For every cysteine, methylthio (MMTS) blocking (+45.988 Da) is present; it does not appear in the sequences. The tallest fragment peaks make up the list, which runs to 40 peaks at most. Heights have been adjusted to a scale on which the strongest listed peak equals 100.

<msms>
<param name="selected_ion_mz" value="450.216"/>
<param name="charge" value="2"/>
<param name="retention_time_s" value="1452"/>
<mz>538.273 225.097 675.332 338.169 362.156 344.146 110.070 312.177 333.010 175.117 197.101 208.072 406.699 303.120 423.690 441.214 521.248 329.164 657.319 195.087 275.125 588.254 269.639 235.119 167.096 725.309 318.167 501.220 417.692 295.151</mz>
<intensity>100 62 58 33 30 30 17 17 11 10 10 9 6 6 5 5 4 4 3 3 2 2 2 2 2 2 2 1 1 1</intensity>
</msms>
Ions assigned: 110.070 imm H; 175.117 y1; 197.101 a2; 225.097 b2; 235.119 int HP; 269.639 y4(2+); 275.125 int HH; 295.151 y2-17; 312.177 y2; 329.164 y5-18(2+); 338.169 y5(2+); 344.146 b3-18; 362.156 b3; 406.699 y6(2+); 501.220 int HHPE; 521.248 y4-17; 538.273 y4; 588.254 b5; 657.319 y5-18; 675.332 y5; 725.309 b6
Peptide: SHHPEHR
Confidence in the match: secure, 99%
Formula: C37H54N16O11
Calculated mass: 898.4158 Da
Intensity explained: 90%
Bond coverage: 5 of 6
Protein: Myoglobin-1 (myb-1, G3C8V8)
Taxon: Heligmosomoides polygyrus

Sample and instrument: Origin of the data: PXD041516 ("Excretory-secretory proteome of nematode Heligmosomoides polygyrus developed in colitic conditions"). Biological source: Heligmosomoides polygyrus bakeri. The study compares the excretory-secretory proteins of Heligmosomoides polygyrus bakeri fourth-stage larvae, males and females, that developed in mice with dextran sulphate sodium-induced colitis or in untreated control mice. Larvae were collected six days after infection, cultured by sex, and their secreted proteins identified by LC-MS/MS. Recorded for this sample: material: excretory-secretory products; time: L4 stage (6 days post infection). The protease here was trypsin. Analysis was carried out on LTQ Orbitrap Elite.